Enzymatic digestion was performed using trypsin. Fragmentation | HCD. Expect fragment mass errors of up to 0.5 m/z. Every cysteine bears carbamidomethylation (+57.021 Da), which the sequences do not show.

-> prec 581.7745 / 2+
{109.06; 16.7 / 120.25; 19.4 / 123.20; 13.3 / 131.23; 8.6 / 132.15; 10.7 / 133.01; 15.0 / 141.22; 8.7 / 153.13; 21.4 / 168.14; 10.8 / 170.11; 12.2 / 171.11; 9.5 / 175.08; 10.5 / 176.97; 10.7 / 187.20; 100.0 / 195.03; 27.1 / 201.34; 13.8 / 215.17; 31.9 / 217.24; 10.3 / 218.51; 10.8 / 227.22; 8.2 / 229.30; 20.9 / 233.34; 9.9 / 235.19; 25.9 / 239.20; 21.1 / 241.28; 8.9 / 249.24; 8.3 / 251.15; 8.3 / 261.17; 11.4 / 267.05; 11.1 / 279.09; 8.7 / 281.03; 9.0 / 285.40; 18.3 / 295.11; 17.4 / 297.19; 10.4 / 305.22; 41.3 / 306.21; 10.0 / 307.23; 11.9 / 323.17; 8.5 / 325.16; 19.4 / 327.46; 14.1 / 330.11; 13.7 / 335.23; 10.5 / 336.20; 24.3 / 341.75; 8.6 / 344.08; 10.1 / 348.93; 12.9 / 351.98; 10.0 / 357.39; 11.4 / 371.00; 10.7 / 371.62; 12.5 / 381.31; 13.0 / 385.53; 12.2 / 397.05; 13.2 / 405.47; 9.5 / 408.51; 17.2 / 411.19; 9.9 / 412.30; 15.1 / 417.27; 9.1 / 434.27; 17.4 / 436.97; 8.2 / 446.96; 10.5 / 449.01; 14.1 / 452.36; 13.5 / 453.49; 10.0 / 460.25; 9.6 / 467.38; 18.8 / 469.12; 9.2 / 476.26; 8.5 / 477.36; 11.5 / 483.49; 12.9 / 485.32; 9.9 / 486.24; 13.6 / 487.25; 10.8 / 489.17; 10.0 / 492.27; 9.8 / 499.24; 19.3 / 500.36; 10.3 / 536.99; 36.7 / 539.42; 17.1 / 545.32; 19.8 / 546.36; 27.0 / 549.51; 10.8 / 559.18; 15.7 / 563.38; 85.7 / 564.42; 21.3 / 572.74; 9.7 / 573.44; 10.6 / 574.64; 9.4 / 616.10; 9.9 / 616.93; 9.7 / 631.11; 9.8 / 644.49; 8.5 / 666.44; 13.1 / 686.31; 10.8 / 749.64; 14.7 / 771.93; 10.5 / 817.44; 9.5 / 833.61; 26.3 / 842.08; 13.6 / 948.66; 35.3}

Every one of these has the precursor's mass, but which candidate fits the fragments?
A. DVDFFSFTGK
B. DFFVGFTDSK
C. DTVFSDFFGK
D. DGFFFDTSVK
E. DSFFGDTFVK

The answer is A.

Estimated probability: 99%
Identified fragments: imm(F) = 120.25, a2 = 187.20, b2 = 215.17, y3 = 305.22, b3 = 330.11, y4 = 452.36, b4 = 477.36, y5 = 539.42, y7 = 833.61, y8 = 948.66